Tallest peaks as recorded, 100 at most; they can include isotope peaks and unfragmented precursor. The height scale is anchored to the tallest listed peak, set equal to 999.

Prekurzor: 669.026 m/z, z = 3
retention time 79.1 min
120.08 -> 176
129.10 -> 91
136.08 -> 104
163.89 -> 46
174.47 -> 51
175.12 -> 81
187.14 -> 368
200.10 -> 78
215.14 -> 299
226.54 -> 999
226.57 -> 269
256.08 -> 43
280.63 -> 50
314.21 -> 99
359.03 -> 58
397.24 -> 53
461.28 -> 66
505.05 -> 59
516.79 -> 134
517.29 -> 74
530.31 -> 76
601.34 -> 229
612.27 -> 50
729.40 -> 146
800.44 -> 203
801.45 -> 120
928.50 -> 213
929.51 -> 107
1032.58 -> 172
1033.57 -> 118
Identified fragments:
ion	m/z
y1 +R	175.12
y4 +QNL	530.31
y5 +A	601.34
y6 +Q	729.40
y7 +A	800.44
y9 +GA	928.50
b2 +TI	215.14
b3 +V	314.21
b4 +F	461.28
a2	187.14
internal AQ	200.10
Imm-F	120.08
y7 iso1	801.45
Proposed sequence: TIVFLGFGNQGAAQAQNLR (0.99)
Modified residues: none | Formula: C89H141N27O26 | Calculated mass: 2004.0541 Da | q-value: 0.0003 | Neutral mass: 2004.056 Da

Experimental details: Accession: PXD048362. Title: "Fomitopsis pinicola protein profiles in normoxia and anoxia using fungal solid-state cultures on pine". Sample organism: Fomitopsis pinicola. enzyme=trypsin. Instrument used: Orbitrap Exploris 480.